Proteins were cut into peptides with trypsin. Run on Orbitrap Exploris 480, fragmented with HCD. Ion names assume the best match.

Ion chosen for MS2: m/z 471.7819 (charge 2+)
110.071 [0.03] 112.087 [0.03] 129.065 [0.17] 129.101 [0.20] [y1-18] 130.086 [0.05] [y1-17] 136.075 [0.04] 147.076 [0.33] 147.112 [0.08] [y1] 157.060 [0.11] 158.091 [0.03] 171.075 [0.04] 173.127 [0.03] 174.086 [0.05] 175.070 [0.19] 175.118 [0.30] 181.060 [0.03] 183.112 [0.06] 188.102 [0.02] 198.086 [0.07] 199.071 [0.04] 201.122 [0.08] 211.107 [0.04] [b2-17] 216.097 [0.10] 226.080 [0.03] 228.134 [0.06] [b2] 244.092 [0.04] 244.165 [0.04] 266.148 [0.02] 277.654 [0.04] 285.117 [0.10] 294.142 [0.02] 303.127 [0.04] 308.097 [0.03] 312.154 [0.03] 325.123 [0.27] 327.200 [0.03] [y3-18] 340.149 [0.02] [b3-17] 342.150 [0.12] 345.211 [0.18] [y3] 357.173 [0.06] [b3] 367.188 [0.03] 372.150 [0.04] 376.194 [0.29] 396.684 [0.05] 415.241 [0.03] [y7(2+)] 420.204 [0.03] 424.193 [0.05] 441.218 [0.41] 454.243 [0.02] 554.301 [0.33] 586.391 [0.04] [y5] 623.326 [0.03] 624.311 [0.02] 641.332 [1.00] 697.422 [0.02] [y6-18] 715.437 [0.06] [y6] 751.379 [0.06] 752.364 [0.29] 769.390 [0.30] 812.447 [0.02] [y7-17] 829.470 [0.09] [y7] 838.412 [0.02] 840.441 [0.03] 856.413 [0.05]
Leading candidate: LNELKPTK, strong, 90%
Modifications: none | Theoretical neutral mass: 941.5546 Da | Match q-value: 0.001 | Residues whose order the peaks leave open: L4-K5, P6-T7